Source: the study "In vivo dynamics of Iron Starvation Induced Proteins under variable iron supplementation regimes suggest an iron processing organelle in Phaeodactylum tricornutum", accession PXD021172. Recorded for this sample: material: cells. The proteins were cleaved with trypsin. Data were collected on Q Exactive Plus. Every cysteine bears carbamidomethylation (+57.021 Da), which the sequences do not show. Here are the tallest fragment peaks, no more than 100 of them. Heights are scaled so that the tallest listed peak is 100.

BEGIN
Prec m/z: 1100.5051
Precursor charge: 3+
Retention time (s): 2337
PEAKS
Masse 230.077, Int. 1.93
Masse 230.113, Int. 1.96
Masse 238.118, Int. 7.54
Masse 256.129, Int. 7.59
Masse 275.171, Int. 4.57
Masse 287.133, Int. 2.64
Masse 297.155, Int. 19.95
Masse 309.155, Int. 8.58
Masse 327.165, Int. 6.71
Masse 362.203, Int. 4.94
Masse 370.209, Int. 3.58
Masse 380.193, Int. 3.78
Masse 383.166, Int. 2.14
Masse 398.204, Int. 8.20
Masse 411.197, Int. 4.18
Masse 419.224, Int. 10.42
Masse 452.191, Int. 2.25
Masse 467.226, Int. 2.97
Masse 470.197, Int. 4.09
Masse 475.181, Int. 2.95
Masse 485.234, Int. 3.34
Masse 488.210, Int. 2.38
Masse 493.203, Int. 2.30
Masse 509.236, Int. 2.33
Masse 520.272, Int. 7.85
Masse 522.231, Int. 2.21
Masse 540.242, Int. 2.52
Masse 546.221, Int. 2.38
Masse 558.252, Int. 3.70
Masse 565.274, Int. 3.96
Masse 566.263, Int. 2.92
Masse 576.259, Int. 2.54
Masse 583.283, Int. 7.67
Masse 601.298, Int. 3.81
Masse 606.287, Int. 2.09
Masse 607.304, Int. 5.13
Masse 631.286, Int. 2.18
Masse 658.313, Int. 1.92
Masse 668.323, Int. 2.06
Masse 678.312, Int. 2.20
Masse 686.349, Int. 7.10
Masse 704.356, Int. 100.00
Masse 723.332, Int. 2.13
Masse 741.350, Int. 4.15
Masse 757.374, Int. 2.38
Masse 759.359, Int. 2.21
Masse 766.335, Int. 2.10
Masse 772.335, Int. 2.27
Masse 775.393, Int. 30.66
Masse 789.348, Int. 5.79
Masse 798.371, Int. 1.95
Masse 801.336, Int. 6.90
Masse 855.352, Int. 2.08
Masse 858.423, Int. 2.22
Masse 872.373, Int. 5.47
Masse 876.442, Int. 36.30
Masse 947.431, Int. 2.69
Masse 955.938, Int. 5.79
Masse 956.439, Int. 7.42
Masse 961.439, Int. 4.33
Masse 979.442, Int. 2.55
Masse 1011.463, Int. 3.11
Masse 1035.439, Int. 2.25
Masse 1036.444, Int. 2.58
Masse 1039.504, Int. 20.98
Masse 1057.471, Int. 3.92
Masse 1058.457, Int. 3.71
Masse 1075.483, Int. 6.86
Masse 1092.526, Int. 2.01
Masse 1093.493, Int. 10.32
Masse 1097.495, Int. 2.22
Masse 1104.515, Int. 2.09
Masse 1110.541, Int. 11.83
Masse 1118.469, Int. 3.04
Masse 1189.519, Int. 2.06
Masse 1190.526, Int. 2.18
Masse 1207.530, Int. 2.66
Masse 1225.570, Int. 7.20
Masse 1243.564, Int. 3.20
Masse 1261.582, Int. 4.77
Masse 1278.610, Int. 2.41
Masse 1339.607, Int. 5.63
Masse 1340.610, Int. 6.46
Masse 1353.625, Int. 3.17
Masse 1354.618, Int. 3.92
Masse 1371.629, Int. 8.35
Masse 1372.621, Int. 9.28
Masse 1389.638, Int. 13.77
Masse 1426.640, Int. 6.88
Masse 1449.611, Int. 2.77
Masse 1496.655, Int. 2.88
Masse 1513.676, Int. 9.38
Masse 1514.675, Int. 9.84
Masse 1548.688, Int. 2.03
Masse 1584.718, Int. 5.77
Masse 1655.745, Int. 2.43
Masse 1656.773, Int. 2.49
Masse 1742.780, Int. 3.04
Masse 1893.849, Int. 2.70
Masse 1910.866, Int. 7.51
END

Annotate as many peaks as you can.
* 230.08 = internal ND
* 230.11 = internal GAT
* 238.12 = internal PAS-H2O
* 256.13 = internal PAS
* 275.17 = y3
* 287.13 = b4
* 297.16 = internal PAQ
* 327.17 = internal PASA
* 362.20 = y4
* 383.17 = b6-H2O
* 398.20 = internal PASAA
* 411.20 = internal NPAQ
* 419.22 = y5
* 470.20 = b7-H2O
* 485.23 = internal PASAAS
* 488.21 = b7
* 520.27 = y6
* 583.28 = b8-H2O
* 601.30 = b8
* 607.30 = y7
* 658.31 = b9
* 686.35 = y8-H2O
* 704.36 = y8
* 741.35 = b10-H2O
* 759.36 = b10
* 775.39 = y9
* 798.37 = b11-H2O
* 858.42 = y10-H2O
* 876.44 = y10
* 947.43 = y21-NH3++
* 955.94 = y21++
* 956.44 = y21++ M+1
* 961.44 = b12-H2O
* 979.44 = b12
* 1011.46 = y22-NH3++
* 1039.50 = y11
* 1075.48 = b13-H2O
* 1092.53 = y12-H2O
* 1093.49 = b13
* 1110.54 = y12
* 1225.57 = y13
* 1243.56 = b15-H2O
* 1261.58 = b15
* 1339.61 = y14
* 1340.61 = y14 M+1
* 1371.63 = b16-H2O
* 1372.62 = b16-NH3
* 1389.64 = b16
* 1426.64 = y15
* 1496.66 = y16-NH3
* 1513.68 = y16
* 1514.68 = y16 M+1
* 1584.72 = y17
* 1655.75 = y18
* 1742.78 = y19
* 1893.85 = y21-NH3
* 1910.87 = y21

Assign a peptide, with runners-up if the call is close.
GGATGGSIGTGYNPAQPASAASSNDAYTAPSTGSGAK, 0.99

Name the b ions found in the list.
b4, b7, b8, b9, b10, b12, b13, b15 and b16.

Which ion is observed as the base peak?
Ion y8 is the peak at m/z 704.356: the last 8 residues (PSTGSGAK), charge 1+.

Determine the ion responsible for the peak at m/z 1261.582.
The peak at m/z 1261.582 is assigned to b15, which represents the first 15 residues (GGATGGSIGTGYNPA), charge 1+.

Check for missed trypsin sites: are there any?
None were missed.